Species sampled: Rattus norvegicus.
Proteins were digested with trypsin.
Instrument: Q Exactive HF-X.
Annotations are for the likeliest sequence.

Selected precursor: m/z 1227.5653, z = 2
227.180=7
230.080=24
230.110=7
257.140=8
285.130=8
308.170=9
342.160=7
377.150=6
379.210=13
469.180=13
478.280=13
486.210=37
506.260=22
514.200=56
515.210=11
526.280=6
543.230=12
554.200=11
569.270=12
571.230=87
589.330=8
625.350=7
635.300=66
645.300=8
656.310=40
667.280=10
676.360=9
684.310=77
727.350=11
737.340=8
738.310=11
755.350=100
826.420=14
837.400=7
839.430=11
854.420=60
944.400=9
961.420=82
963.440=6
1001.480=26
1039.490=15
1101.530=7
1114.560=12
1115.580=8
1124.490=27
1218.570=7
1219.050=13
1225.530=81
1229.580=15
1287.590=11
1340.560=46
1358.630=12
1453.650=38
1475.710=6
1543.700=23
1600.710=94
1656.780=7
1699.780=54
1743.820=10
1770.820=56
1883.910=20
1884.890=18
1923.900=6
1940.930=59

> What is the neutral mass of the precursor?
It is 2453.116 Da, since (m/z − 1.00728) × 2 gives that value.

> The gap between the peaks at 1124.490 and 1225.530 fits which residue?
Gap: 101.040 | Match: threonine (T) | Residue mass: 101.048

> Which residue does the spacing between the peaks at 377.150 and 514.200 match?
The peaks are 137.050 apart, matching histidine (H) with residue mass 137.059.

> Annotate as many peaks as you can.
506.26 (y4) | 635.30 (y5) | 961.42 (y8) | 1124.49 (y9) | 1225.53 (y10) | 1340.56 (y11) | 1453.65 (y12) | 1600.71 (y13) | 1699.78 (y14) | 1770.82 (y15) | 1883.91 (y16) | 1940.93 (y17) | 1039.49 (y18++) | 230.08 (b2) | 377.15 (b3) | 514.20 (b4) | 571.23 (b5) | 684.31 (b6) | 755.35 (b7) | 854.42 (b8) | 1001.48 (b9) | 1114.56 (b10) | 1229.58 (b11) | 944.40 (y8-NH3) | 1923.90 (y17-NH3) | 554.20 (b5-NH3) | 667.28 (b6-NH3) | 737.34 (b7-H2O) | 738.31 (b7-NH3) | 837.40 (b8-NH3) | 1475.71 (b13-H2O) | 486.21 (a4) | 543.23 (a5) | 727.35 (a7) | 826.42 (a8) | 1218.57 (prec-H2O++) | 1219.05 (prec-NH3++) | 308.17 (internal HGL) | 379.21 (internal HGLA)

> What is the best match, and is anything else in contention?
DNFHGLAVFLDTYPNDETTER
How sure: 99%
Other contenders: none close

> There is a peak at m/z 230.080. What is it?
Identity of m/z 230.080: b2 - the first 2 residues (DN), charge 1+.

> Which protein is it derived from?
Lman2 protein (Lman2, B0BNG3), residues 154 to 174.

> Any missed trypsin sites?
None present.

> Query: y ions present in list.
y4, y5, y8, y9, y10, y11, y12, y13, y14, y15, y16, y17 and y18.